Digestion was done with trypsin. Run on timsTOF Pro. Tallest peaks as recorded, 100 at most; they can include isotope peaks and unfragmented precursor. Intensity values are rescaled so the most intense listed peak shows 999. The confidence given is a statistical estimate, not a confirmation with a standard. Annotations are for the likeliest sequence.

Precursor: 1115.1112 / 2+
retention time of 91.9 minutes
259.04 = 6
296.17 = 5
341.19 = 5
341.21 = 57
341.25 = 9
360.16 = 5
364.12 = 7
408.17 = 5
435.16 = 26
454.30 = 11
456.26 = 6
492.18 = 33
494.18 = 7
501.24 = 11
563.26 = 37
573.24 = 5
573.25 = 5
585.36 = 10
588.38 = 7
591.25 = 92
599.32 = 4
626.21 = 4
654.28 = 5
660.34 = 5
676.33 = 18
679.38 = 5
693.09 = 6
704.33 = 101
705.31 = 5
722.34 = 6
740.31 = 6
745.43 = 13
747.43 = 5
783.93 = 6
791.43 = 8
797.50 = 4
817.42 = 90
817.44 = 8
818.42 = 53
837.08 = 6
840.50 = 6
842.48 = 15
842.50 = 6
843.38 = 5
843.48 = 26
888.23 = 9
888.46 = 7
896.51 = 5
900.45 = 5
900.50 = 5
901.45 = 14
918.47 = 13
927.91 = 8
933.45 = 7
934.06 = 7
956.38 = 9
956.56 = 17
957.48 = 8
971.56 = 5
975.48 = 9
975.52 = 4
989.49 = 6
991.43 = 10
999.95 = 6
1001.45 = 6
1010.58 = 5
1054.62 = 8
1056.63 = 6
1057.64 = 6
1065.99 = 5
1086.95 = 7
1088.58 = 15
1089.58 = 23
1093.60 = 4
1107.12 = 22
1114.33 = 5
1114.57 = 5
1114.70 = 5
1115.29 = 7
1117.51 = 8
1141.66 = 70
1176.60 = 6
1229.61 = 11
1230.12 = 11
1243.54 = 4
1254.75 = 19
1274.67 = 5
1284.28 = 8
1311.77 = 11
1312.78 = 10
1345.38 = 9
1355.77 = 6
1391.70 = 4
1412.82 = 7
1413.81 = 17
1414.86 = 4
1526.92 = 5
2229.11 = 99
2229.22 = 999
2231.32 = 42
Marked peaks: 341.21: y3 | 364.12: b3 | 435.16: b4 | 454.30: y4 | 492.18: b5 | 563.26: a6 | 573.24: b6-H2O | 591.25: b6 | 599.32: int PGYAIP | 676.33: a7 | 704.33: b7 | 745.43: y7 | 817.42: b8 | 818.42: b8 M+1 | 842.48: y8 | 888.46: b18^2+ | 900.45: b9-H2O | 901.45: b9-NH3 | 918.47: b9 | 957.48: b10-H2O | 975.48: b10 | 1054.62: y10 | 1088.58: b11 | 1141.66: y11 | 1254.75: y12 | 1274.67: b13 | 1311.77: y13 | 1412.82: y14 | 2229.22: prec
Candidate: [Gln->pyro-Glu]-QHDAGVLITGLSVLPGYAIPPK
Assignment confidence: very strong, 99%
Modifications: cyclisation to pyroglutamate on the N-terminus
Monoisotopic mass: 2228.2205 Da
Precursor mass error: -5.7 ppm
Backbone bonds with an ion: 15 of 21
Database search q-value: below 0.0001
Order not fixed by the main ion series: Q1-D3, G16-A18, P20-K22